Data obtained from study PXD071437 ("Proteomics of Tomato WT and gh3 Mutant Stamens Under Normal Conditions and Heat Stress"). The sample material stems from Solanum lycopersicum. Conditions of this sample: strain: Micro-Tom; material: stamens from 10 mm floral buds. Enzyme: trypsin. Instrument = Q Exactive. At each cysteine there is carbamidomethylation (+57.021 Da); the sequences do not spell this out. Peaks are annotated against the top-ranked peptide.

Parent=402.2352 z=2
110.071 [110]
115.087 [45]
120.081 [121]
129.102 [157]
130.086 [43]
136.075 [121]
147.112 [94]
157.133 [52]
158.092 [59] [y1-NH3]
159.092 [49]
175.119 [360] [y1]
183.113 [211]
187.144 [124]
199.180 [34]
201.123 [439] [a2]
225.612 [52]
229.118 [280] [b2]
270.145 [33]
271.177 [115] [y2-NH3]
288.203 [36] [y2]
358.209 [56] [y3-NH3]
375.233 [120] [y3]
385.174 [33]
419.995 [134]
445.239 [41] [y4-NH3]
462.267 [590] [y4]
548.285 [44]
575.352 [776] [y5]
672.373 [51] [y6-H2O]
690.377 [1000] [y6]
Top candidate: IDISSLR (confidence 0.95)
Mods: none | Intensity explained: 73% | Backbone bonds with an ion: 6 of 6 | Measured neutral mass: 802.456 Da | Order taken from the database: none